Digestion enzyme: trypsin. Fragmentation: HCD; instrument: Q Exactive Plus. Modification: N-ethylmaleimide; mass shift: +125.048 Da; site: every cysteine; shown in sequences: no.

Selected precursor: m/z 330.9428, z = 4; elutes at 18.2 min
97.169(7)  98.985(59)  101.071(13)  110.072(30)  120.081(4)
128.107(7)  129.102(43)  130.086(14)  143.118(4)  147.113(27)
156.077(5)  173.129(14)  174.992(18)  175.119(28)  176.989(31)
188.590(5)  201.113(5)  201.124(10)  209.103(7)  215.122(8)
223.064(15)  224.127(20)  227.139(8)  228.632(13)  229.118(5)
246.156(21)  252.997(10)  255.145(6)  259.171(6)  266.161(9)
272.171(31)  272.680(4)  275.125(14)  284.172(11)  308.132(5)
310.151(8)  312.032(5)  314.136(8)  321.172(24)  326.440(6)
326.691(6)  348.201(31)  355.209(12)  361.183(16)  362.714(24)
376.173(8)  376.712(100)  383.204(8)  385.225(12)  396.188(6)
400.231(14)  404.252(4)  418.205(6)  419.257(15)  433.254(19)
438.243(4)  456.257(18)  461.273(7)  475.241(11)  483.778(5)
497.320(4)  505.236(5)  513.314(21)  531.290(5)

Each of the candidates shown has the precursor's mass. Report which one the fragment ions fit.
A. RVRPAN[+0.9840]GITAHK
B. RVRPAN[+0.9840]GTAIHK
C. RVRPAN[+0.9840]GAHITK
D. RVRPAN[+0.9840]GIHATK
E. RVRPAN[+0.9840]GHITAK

The answer is A. Matched b and y ions per candidate: 9 for A, 4 for B, 3 for C, 6 for D and 3 for E.

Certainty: 0.95
Assigned peaks: 110.072 = imm(H), 129.102 = y1-H2O+, 130.086 = y1-NH3+, 147.113 = y1+, 228.632 = y4++, 266.161 = y2-H2O+, 284.172 = y2+, 310.151 = internal-TAH, 326.440 = prec-H2O++++, 326.691 = prec-H2O++++ M+1, 348.201 = b6++, 355.209 = y3+, 376.712 = b7++, 433.254 = b8++, 438.243 = y4-H2O+, 456.257 = y4+, 483.778 = b9++